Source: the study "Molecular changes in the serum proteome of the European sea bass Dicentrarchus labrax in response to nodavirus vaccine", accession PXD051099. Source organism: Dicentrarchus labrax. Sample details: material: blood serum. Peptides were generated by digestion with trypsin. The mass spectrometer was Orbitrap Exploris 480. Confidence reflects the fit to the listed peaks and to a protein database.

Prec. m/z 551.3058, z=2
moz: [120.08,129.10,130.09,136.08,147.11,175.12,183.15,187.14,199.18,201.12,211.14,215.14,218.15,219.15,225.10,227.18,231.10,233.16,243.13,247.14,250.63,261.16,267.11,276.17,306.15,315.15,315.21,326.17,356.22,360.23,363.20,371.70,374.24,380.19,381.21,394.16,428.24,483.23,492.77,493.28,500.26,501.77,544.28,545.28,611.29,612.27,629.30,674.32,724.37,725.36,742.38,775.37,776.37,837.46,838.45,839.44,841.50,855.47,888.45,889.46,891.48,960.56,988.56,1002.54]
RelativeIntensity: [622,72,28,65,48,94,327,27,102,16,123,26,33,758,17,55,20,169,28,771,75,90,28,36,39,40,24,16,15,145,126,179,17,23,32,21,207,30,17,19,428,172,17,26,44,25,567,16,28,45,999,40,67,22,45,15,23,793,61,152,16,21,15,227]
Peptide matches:
  VFILEHSTR	confident
Elemental formula: C50H80N14O14
Explained intensity: 84%
Backbone bonds with an ion: 8 of 8
Protein's organism: Dicentrarchus labrax
Neutral mass: 1100.597 Da
Termini: one end was not made by the enzyme
Peak annotations:
742.38,y6
855.47,y7
247.14,b2
219.15,a2
120.08,immonium F
629.30,y5
500.26,y4
1002.54,y8
428.24,y7++
371.70,y6++
501.77,y8++
233.16,internal-FI-CO
360.23,b3
363.20,y3
199.18,internal-IL-CO
175.12,y1
261.16,internal-FI
250.63,y4++
227.18,internal-IL
838.45,y7-NH3
725.36,y6-NH3
611.29,y5-H2O
315.15,y5++
306.15,y5-H2O++
276.17,y2
483.23,y4-NH3
243.13,internal-LE
724.37,y6-H2O
267.11,internal-EH
215.14,internal-LE-CO
612.27,y5-NH3
380.19,internal-LEH
837.46,y7-H2O
493.28,internal-ILEH
225.10,internal-HS
374.24,internal-FIL
492.77,y8-H2O++
356.22,internal-ILE